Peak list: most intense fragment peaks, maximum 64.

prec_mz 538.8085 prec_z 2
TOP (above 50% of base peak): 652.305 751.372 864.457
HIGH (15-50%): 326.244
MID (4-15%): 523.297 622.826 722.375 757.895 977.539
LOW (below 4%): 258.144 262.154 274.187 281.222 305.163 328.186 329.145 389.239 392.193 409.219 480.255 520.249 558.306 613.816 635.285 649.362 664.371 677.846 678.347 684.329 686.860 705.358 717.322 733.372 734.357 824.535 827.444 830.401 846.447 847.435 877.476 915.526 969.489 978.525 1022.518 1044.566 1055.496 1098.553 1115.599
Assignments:
| m/z | ion |
|---|---|
| 864.457 | y(8) |
| 751.372 | y(7) |
| 652.305 | y(6) |
| 326.244 | b(3) |
| 977.539 | y(9) |
| 328.186 | int. IVD |
| 409.219 | y(3) |
| 480.255 | y(4) |
| 392.193 | y(3)-NH3 |
| 846.447 | y(8)-H2O |
| 305.163 | y(2)-NH3 |
| 847.435 | y(8)-NH3 |
| 520.249 | y(5)-NH3 |
Top hit: VIIVDGASFR
Estimated confidence: firm
PTMs: none
Calculated mass: 1075.6026 Da
Error: -0.1 ppm
Protein's organism: Myxococcus xanthus
Neutral mass: 1075.602 Da
Further peaks fit a co-eluting peptide: VAAQEAEALRADLEK (3+, m/z 538.62): y(3) 389.239, y(8) 915.526, y(9) 1044.566, y(10) 1115.599

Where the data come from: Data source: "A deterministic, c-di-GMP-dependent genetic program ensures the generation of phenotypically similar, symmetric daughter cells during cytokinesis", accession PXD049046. The analysed material came from Myxococcus xanthus. Sample details: material: cells; treatment: biotin 100 µM and cephalexin 35 µg/ml; time: 4 h; medium: 1% CTT liquid medium; extract: streptavidin enrichment of biotinylated proteins, on-bead tryptic digest. Proteolysis was carried out with trypsin. The instrument was Orbitrap Exploris 480, and the fragmentation method was HCD.